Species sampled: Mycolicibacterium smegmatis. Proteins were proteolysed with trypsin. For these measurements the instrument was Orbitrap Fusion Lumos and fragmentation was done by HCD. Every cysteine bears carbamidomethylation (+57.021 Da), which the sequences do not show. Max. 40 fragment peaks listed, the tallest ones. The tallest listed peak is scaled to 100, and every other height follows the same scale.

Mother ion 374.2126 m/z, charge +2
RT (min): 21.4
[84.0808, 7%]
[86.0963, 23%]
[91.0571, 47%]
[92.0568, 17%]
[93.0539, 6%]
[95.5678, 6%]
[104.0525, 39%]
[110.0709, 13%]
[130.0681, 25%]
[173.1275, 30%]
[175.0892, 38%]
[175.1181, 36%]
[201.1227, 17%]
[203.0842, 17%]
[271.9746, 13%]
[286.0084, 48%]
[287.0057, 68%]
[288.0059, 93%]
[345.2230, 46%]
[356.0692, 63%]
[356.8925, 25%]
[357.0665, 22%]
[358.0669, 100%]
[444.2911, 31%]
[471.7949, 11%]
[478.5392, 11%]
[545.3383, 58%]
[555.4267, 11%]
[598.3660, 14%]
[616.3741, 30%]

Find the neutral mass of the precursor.
The m/z less the proton mass (1.00728), all multiplied by 2, is 746.411 Da.

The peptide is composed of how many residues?
It contains 7 residues.

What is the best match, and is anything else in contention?
#1 MATVLGR | 0.98

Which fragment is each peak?
| m/z | ion |
|---|---|
| 545.3383 | y5 |
| 345.2230 | y3 |
| 104.0525 | immonium M |
| 175.0892 | a2 |
| 175.1181 | y1 |
| 444.2911 | y4 |
| 616.3741 | y6 |
| 86.0963 | immonium L/I |
| 203.0842 | b2 |
| 598.3660 | y6-H2O |